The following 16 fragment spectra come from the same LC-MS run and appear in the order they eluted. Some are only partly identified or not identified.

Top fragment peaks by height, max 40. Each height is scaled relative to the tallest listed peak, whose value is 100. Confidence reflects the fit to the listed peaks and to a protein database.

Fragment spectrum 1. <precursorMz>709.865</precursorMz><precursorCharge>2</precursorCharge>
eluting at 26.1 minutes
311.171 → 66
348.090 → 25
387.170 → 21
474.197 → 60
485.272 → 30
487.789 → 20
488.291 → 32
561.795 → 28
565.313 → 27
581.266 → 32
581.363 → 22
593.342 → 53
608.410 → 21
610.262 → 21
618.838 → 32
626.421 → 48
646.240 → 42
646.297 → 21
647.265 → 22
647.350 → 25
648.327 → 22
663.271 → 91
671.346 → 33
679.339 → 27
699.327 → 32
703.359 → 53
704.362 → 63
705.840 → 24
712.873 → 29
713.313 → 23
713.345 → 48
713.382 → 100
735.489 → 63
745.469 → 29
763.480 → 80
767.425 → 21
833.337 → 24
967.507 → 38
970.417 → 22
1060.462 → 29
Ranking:
1. NLSHEAYSSALVK, high, 90%
Formula: C62H99N17O21 | Backbone bonds with an ion: 4 of 12 | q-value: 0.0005 | Observed mass: 1417.715 Da | Order not fixed by the main ion series: N1-H4, Y7-A10, L11-K13
Ions assigned: 581.27 (b5), 767.43 (y7), 967.51 (y9), 1060.46 (b10)

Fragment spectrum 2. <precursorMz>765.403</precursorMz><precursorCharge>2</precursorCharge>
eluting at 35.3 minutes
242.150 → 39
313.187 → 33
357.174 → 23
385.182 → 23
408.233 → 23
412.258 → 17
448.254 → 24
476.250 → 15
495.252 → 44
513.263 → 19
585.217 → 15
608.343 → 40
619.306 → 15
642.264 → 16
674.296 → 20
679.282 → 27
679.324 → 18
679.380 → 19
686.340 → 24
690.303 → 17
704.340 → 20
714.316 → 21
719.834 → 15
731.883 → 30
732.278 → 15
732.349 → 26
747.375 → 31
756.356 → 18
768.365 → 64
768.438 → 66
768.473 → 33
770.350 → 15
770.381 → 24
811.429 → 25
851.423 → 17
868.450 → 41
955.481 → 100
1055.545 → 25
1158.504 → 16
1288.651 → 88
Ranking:
1. LQAYVSGPNGEGPLK, high, 90%
Formula: C68H108N18O22 | Backbone bonds with an ion: 6 of 14 | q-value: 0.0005 | Observed mass: 1528.791 Da | Order not fixed by the main ion series: L1-Q2, P8-K15
Ions assigned: 242.15 (b2), 313.19 (b3), 448.25 (a4), 476.25 (b4), 811.43 (y8), 851.42 (y9-NH3), 868.45 (y9), 955.48 (y10), 1288.65 (y13)

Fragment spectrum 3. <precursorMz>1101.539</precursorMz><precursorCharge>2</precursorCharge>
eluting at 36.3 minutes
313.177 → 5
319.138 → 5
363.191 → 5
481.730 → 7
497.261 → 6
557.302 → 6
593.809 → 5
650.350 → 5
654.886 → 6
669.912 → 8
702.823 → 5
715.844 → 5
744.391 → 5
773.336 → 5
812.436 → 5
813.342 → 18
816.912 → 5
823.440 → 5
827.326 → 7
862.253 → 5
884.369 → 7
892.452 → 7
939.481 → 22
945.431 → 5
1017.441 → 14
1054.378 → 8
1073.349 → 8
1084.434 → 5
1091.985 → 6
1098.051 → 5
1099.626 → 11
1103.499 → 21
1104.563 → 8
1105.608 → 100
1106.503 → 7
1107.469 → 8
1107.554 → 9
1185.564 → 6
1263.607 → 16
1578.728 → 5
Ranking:
1. IPVVSQEDAPSGETTSQLSEK, low, 60%
Observed mass: 2201.063 Da
Ions assigned: 363.19 (y3), 939.48 (b9), 1263.61 (y12), 1578.73 (y15)

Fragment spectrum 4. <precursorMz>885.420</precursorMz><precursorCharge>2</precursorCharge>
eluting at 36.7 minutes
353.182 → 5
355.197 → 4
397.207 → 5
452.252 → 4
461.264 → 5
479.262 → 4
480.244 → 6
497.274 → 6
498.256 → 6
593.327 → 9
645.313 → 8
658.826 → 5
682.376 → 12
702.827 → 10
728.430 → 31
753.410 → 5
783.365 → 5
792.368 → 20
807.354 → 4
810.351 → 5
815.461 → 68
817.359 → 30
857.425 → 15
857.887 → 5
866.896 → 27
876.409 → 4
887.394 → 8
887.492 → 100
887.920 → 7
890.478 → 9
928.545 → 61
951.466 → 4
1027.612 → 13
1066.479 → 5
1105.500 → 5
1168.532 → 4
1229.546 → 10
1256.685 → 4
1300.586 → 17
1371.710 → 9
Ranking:
1. VSPSVAYDATTM[+15.9949]NELR, high, 90%
Formula: C74H120N20O28S | Backbone bonds with an ion: 5 of 15 | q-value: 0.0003 | Observed mass: 1768.825 Da | Order not fixed by the main ion series: V1-S2, P3-V5, A9-R16
Ions assigned: 353.18 (b4-H2O), 452.25 (b5-H2O), 783.37 (y14-H2O^2), 792.37 (y14^2), 876.41 (prec-H2O^2), 951.47 (y8), 1066.48 (y9), 1229.55 (y10), 1300.59 (y11)

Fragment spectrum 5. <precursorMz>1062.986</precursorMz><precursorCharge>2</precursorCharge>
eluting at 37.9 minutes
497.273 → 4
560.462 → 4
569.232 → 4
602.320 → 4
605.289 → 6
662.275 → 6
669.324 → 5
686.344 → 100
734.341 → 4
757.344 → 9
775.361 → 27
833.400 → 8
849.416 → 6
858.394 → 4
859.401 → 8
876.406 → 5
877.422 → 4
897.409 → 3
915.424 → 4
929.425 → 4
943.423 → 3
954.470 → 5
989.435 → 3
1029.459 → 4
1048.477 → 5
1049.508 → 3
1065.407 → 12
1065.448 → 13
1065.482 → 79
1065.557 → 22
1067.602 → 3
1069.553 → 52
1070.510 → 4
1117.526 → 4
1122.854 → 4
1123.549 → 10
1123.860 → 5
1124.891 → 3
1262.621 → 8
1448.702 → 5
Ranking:
1. ESSTGSGAWSTQLVESQNEK, high, 90%
Formula: C87H137N25O37 | Backbone bonds with an ion: 4 of 19 | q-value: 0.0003 | Observed mass: 2123.957 Da | Order not fixed by the main ion series: E1-A8, S10-L13, V14-E15, S16-K20
Ions assigned: 605.29 (y5), 833.40 (y7), 1262.62 (y11), 1448.70 (y12)

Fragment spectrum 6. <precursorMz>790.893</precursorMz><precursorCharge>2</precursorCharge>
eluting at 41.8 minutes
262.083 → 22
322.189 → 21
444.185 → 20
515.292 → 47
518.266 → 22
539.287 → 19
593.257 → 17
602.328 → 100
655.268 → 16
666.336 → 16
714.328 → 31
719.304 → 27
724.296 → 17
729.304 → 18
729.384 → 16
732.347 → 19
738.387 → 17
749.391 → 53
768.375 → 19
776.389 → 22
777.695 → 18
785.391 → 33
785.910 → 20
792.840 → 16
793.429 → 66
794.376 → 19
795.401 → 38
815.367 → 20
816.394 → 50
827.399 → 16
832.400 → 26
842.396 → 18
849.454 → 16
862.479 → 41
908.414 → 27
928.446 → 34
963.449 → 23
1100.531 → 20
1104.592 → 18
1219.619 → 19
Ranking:
1. SFQNNQLFSPSVGR, high, 90%
Formula: C69H105N21O22 | Backbone bonds with an ion: 5 of 13 | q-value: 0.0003 | Observed mass: 1579.771 Da | Order not fixed by the main ion series: S1-N4, N5-Q6, P10-R14
Ions assigned: 515.29 (y5), 602.33 (y6), 719.30 (b6), 738.39 (y13-H2O^2), 749.39 (y7), 815.37 (b7-NH3), 832.40 (b7), 862.48 (y8), 1104.59 (y10)

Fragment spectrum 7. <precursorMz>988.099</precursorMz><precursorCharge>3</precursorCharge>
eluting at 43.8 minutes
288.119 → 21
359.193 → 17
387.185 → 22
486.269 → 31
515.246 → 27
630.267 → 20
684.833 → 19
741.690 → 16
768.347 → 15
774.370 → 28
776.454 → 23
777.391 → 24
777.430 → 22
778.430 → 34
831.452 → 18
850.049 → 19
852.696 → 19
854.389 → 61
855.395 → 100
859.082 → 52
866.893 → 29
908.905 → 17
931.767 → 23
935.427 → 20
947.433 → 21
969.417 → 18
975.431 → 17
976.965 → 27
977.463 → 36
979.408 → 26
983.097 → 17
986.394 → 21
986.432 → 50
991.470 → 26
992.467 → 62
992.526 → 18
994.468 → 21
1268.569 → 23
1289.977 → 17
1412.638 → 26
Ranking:
1. TADVQDTM[+15.9949]IEEDDITHEAPSFDPNQK, low, 60%
Observed mass: 2961.275 Da
Ions assigned: 288.12 (b3), 359.19 (a4), 387.19 (b4), 486.27 (y4), 515.25 (b5), 630.27 (b6), 986.43 (y17^2)

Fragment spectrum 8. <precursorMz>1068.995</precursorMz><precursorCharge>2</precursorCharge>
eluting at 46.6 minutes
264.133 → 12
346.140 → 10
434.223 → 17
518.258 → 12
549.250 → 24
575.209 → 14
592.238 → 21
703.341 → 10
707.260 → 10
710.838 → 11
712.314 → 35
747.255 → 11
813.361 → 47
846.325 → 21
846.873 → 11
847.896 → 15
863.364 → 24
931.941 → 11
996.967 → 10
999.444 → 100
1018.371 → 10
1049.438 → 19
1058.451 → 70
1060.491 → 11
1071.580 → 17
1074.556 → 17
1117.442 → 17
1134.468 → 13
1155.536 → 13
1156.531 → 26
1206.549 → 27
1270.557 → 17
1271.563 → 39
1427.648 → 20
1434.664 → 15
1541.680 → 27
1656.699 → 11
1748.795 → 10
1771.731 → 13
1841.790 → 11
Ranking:
1. FQLENAEVTELSEEENQK, high, 90%
Formula: C90H141N23O37 | Backbone bonds with an ion: 5 of 17 | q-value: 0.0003 | Observed mass: 2135.975 Da | Order not fixed by the main ion series: F1-E4, N5-A6, E7-V8, T9-L11, S12-E15, N16-K18
Ions assigned: 518.26 (b4), 703.34 (b6), 863.36 (y7), 1060.49 (prec-NH3^2), 1206.55 (y10), 1434.66 (y12), 1748.80 (b15)

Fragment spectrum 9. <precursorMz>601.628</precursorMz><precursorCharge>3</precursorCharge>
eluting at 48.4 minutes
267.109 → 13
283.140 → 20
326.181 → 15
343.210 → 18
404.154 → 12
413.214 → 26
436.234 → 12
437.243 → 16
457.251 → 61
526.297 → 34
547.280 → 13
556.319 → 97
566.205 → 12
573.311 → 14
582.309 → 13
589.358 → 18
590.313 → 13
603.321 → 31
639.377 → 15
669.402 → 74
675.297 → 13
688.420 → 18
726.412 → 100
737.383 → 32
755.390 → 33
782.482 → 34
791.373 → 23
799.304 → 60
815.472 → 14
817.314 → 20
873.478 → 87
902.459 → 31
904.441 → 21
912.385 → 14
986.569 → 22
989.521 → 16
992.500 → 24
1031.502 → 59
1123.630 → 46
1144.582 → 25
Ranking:
1. QPGC[+57.0215]SASELFSILHEK, high, 90%
Formula: C78H123N21O26S | Backbone bonds with an ion: 7 of 15 | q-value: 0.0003 | Observed mass: 1801.862 Da | Order not fixed by the main ion series: Q1-G3, C4-E8, H14-K16
Ions assigned: 283.14 (b3), 413.21 (y3), 437.24 (y7^2), 526.30 (y4), 639.38 (y5), 726.41 (y6), 799.30 (b8-H2O), 817.31 (b8), 873.48 (y7), 912.39 (b9-H2O), 986.57 (y8)

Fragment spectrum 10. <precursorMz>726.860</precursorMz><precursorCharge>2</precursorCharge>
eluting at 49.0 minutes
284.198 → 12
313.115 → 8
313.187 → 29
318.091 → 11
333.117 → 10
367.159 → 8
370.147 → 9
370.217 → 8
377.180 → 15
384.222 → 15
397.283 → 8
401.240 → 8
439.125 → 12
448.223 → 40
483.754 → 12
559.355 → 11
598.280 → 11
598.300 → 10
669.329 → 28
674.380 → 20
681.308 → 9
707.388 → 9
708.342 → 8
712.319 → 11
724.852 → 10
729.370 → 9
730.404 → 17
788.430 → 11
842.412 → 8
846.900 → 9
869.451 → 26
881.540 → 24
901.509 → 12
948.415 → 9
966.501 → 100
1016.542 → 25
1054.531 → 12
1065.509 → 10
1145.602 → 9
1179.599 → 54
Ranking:
1. IC[+57.0215]YDLNDTGLLR, very high, 99%
Formula: C62H101N17O21S | Backbone bonds with an ion: 6 of 11 | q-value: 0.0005 | Observed mass: 1451.705 Da | Order not fixed by the main ion series: I1-C2, T8-R12
Ions assigned: 284.20 (int. GLL), 439.13 (int. C[+57.0215]YD), 559.36 (y5), 674.38 (y6), 788.43 (y7), 901.51 (y8), 1016.54 (y9), 1179.60 (y10)

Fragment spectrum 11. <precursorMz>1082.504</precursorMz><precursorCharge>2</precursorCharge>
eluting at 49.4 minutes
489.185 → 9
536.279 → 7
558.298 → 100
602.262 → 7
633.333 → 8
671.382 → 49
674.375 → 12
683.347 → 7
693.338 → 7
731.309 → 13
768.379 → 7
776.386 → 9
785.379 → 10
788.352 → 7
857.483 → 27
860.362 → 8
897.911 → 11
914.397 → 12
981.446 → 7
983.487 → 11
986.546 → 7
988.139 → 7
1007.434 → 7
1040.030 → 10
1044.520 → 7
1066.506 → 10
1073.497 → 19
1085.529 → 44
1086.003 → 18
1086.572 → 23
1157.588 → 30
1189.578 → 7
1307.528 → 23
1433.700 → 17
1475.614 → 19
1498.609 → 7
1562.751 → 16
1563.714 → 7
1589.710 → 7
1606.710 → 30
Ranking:
1. TEEEIEEFGDGASVLPNTAR, high, 90%
Formula: C91H142N24O37 | Backbone bonds with an ion: 7 of 19 | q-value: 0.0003 | Observed mass: 2162.993 Da | Order not fixed by the main ion series: T1-E4, E7-F8, G9-A12, S13-V14, P16-R20
Ions assigned: 489.19 (b4), 558.30 (y5), 602.26 (b5), 671.38 (y6), 731.31 (b6), 857.48 (y8), 1073.50 (prec-H2O^2), 1157.59 (y12), 1307.53 (b12), 1433.70 (y14), 1475.61 (b14-H2O), 1562.75 (y15), 1606.71 (b15)

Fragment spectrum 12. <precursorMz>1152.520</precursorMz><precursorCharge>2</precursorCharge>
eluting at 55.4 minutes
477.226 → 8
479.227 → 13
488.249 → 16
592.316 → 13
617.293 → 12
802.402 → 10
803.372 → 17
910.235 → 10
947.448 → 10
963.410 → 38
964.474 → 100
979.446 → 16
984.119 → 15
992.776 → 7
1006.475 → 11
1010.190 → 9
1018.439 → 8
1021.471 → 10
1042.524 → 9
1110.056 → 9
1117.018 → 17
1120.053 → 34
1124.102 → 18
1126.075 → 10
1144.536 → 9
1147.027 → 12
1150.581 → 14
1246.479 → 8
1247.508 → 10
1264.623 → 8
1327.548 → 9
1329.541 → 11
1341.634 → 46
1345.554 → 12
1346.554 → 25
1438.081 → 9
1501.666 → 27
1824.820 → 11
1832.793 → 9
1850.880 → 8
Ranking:
1. GVIAM[+15.9949]EWC[+57.0215]PSDSSYLLTC[+57.0215]AK, high, 90%
Formula: C99H154N24O33S3 | Backbone bonds with an ion: 7 of 19 | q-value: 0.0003 | Observed mass: 2303.025 Da | Order not fixed by the main ion series: G1-M5, P9-D11, S12-L15, T17-K20
Ions assigned: 479.23 (y4), 488.25 (b5), 592.32 (y5), 617.29 (b6), 803.37 (b7), 963.41 (b8), 1042.52 (y9), 1341.63 (y12), 1501.67 (y13)

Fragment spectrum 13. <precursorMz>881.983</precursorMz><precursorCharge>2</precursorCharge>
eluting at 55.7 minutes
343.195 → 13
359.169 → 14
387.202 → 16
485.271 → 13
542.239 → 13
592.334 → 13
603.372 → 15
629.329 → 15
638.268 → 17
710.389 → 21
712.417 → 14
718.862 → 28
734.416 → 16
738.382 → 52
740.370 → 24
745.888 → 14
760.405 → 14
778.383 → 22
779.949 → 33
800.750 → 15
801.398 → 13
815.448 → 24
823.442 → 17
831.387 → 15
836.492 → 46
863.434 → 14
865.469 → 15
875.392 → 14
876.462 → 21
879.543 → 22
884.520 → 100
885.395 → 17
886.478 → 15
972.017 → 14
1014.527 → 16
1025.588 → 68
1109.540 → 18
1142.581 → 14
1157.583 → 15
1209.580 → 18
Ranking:
1. KFESFVPIPDTLLEK, low, 60%
Observed mass: 1761.951 Da
Ions assigned: 387.20 (b3-H2O), 603.37 (y5), 710.39 (a6), 738.38 (b6), 815.45 (y7), 1025.59 (y9), 1142.58 (b10-H2O)

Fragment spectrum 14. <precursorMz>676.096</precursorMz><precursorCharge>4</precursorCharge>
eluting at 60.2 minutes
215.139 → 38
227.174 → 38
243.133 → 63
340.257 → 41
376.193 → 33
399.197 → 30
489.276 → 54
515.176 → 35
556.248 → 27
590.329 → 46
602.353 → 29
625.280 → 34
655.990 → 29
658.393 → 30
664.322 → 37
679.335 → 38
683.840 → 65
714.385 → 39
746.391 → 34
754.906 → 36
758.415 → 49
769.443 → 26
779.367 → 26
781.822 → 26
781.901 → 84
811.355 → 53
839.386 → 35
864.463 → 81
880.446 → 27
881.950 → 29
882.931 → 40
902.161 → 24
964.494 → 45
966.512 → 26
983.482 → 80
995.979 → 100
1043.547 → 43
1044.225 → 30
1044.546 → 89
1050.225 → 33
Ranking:
1. LLLELEPESDPVWHYLNVQNHR, high, 90%
Formula: C123H185N33O36 | Backbone bonds with an ion: 6 of 21 | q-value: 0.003 | Observed mass: 2700.355 Da | Order not fixed by the main ion series: E4-E6, P7-E8, S9-D10, P11-V12, W13-R22
Ions assigned: 227.17 (b2), 340.26 (b3), 625.28 (int. PESDPV), 664.32 (y16^3), 683.84 (y10^2), 781.90 (y12^2), 882.93 (y14^2), 995.98 (y16^2)

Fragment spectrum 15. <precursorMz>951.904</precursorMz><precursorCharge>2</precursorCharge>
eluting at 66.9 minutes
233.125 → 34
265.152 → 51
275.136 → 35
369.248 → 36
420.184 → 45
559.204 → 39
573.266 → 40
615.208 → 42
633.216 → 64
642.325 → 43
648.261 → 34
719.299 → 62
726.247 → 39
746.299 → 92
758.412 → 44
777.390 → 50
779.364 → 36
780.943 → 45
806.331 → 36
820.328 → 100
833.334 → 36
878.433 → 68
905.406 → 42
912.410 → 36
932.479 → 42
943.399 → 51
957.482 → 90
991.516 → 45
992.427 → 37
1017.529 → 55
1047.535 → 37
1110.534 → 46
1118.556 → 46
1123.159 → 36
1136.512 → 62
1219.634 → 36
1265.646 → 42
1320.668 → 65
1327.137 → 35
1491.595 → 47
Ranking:
1. EMEDGALSSAAEEGNFVF, high, 90%
Formula: C81H119N19O32S | Backbone bonds with an ion: 6 of 17 | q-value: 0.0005 | Observed mass: 1901.793 Da | Order not fixed by the main ion series: E1-A6, S9-A10, A11-N15, V17-F18
Ions assigned: 265.15 (y2), 615.21 (b6-H2O), 633.22 (b6), 746.30 (b7), 833.33 (b8), 912.41 (y8), 943.40 (prec-NH3^2), 1491.60 (b15)

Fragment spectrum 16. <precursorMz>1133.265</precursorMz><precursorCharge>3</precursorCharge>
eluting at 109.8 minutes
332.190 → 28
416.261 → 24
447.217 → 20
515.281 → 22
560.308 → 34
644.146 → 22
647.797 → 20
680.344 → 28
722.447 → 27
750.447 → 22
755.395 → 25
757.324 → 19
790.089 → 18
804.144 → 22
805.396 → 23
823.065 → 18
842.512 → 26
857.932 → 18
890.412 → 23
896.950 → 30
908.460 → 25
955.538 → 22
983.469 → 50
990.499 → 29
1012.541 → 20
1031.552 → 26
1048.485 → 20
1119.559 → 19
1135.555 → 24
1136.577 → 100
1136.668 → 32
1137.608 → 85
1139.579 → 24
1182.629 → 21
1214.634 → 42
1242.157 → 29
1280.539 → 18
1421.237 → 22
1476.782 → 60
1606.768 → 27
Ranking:
1. KLDDNEIQLLVQAVIVFEDWLEDIINGQK, low, 60%
Observed mass: 3396.773 Da
Ions assigned: 332.19 (y3), 515.28 (y9^2), 1012.54 (y9-NH3), 1182.63 (b10), 1476.78 (b25^2), 1606.77 (y13)

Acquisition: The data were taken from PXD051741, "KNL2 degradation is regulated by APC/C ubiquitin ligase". Sample organism: Arabidopsis thaliana. Recorded for this sample: extract: IgG bead affinity purification, in-gel tryptic digest. The peptides come from proteins digested with trypsin. The instrument was maXis.